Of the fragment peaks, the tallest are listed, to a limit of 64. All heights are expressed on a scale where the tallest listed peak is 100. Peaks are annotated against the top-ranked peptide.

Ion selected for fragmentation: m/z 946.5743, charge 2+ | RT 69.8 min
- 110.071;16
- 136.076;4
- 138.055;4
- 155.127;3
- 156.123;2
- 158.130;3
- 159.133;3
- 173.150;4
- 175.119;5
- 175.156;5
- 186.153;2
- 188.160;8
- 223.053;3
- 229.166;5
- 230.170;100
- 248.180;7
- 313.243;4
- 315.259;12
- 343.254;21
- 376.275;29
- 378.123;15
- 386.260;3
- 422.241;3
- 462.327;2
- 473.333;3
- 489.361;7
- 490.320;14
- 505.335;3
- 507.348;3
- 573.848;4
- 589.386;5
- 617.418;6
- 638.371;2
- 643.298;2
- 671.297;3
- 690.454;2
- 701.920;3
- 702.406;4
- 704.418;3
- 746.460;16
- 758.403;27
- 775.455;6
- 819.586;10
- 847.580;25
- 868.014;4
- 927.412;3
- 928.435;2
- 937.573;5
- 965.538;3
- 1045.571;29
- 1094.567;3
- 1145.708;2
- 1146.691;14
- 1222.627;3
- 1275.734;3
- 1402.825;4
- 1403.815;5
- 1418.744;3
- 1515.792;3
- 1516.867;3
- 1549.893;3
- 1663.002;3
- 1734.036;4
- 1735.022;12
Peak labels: y1 +K(tmt) at 376.275; y2 +L at 489.361; y3 +Q at 617.418; y4 +E at 746.460; y7 +PSD at 1045.571; y8 +K(tmt) at 1402.825; y8²⁺ at 701.920; y9 +F at 1549.893; y9²⁺ at 775.455; b1 +(tmt)-L at 343.254; b2 +F at 490.320; b3 +K(tmt) at 847.580; b6 +PSD at 1146.691; b6²⁺ at 573.848; b7 +E at 1275.734; b7²⁺ at 638.371; b8²⁺ +Q at 702.406; b9 +L at 1516.867; y5-H2O²⁺ at 422.241; a1 at 315.259; a2 at 462.327; a3 at 819.586; precursor-H2O²⁺ at 937.573; int(FK(tmt)) at 505.335; whole tag at 230.170
Ranking: {"(tmt)-LFK(tmt)PSDEQLK(tmt)": "99%"}
Mods: a TMT 6/10/11-plex tag on the N-terminus, a TMT 6/10/11-plex tag on K3 and a TMT 6/10/11-plex tag on K10
Share of listed intensity explained: 63%
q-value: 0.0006
Protein: IGK protein (IGK, Q05B55)
Neutral mass: 1891.134 Da
Peptide ends: one end was not made by the enzyme

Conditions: Source species: Bos taurus. BCA protein assay; 35 µg protein reduced (DTT), alkylated (IAA), acetone-precipitated, trypsin-digested; TMT sixplex labelling with pooled internal standard; DDA LC-MS/MS on Q Exactive. Sample conditions: material: serum. The protease used was trypsin. Instrument | Q Exactive.